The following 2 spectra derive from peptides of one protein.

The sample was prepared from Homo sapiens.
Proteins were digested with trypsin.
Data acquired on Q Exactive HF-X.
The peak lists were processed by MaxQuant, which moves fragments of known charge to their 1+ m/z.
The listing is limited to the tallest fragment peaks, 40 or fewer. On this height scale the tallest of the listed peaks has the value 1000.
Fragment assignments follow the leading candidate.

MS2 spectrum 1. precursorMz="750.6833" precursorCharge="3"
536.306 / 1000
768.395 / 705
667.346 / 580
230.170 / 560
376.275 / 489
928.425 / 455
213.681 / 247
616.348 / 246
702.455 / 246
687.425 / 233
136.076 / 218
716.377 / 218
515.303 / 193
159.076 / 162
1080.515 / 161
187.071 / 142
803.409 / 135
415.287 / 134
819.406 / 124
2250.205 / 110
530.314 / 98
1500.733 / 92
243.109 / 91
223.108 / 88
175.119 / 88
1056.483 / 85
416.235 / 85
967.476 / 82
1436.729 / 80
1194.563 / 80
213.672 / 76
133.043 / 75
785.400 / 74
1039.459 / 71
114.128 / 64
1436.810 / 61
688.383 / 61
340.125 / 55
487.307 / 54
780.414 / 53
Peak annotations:
y1 376.28
y2 536.31
y3 667.35
y4 768.40
y5 928.43
y6 1056.48
b2 187.07
b5 716.38
b6 803.41
b8 1080.52
b9 1194.56
y6-17 1039.46
b6-18 785.40
a2 159.08
a5 688.38
int(NQ) 243.11
int(GK(tmt)) 415.29
int(DGK(tmt)) 530.31
imm C(cam) 133.04
imm Y 136.08
cleaved tag 230.17
Top hit: DADGK(tmt)SYNNQC(cam)TMC(cam)K(tmt) [99%]

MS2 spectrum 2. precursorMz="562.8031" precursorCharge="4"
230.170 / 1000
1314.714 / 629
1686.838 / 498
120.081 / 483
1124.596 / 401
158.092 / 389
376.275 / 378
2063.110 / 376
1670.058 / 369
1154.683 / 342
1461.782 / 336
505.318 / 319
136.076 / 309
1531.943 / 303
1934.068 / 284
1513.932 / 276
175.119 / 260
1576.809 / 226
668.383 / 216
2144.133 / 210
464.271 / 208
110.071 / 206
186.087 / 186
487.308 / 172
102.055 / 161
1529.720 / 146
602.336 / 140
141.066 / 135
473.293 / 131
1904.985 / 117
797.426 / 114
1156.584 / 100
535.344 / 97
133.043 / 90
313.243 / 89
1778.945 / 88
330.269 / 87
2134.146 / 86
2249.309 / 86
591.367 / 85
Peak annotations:
y1 376.28
y2 505.32
y3 668.38
y4 797.43
y5 1154.68
y6 1314.71
y7 1461.78
y8 1576.81
y9 1934.07
y10 2063.11
y11 2134.15
b2 186.09
y2-18 487.31
a2 158.09
precursor^2 1124.60
int(K(tmt)D) 473.29
int(EK(tmt)D) 602.34
imm E 102.06
imm F 120.08
imm C(cam) 133.04
imm Y 136.08
cleaved tag 230.17
Top hit: NAEK(tmt)DFC(cam)K(tmt)EYEK(tmt) [99%]

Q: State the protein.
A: Serine protease inhibitor Kazal-type 5 (SPINK5, Q9NQ38).

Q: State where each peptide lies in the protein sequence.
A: NAEKDFCKEYEK (219-230), DADGKSYNNQCTMCK (730-744).

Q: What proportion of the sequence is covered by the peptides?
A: covered=27; length=1064 residues; coverage=3%